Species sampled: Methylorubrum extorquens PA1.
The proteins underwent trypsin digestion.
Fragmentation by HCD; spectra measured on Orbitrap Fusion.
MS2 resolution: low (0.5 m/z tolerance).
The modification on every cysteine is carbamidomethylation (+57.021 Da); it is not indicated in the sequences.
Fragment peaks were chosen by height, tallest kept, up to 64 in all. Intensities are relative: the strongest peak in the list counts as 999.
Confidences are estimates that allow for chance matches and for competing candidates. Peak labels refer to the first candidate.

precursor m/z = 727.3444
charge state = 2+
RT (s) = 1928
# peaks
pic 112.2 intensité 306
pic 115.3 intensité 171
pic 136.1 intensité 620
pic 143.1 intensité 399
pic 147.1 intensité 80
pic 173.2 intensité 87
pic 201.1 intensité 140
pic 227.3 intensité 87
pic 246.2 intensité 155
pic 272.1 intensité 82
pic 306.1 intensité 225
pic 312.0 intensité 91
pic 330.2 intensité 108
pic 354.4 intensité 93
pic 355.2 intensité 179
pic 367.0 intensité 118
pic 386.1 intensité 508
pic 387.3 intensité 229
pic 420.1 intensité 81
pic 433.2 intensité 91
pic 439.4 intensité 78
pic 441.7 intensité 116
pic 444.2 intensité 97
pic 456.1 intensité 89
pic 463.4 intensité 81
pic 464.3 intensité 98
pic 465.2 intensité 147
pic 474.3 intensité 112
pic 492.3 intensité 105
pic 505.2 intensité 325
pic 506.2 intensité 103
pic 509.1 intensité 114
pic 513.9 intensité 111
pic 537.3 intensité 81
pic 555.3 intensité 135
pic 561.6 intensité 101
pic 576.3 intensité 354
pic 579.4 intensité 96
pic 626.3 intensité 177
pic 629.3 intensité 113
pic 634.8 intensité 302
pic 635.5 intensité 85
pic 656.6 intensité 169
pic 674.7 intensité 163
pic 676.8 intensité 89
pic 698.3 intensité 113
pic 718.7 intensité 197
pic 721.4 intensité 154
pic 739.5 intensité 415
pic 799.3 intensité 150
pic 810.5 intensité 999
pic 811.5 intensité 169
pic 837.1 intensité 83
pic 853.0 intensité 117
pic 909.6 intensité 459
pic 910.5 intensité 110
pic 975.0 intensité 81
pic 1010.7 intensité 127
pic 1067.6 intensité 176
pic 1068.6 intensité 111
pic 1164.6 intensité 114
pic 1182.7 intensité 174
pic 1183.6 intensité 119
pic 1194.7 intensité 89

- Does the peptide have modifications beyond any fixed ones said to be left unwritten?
  No, none to report.

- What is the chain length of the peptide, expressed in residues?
  15 amino acid residues.

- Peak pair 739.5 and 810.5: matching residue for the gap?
  Observed difference: 71.0. Matching residue: alanine (A). Residue mass: 71.0.

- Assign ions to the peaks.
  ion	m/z
y1 +K	147.1
y2 +V	246.2
y5 +GSD	505.2
y6 +A	576.3
y7 +Y	739.5
y8 +A	810.5
y9 +V	909.6
y10 +T	1010.7
y11 +G	1067.6
y12 +D	1182.7
y13^2 +E	656.6
b2 +AA	143.1
b3 +E	272.1
b4 +D	387.3
b5 +G	444.2
y7-18	721.4
y12-18	1164.6
b7-18	626.3
a2	115.3
p-18^2	718.7
imm. Y	136.1
y5 iso1	506.2
y8 iso1	811.5
y9 iso1	910.5
y11 iso1	1068.6
y12 iso1	1183.6

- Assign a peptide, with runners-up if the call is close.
  AAEDGTVAYAGSDVK (0.99)

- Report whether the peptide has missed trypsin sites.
  None were missed.

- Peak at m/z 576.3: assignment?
  The peak at m/z 576.3 is assigned to y6, which represents the last 6 residues (AGSDVK), charge 1+.

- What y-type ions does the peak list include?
  y1, y2, y5, y6, y7, y8, y9, y10, y11, y12 and y13.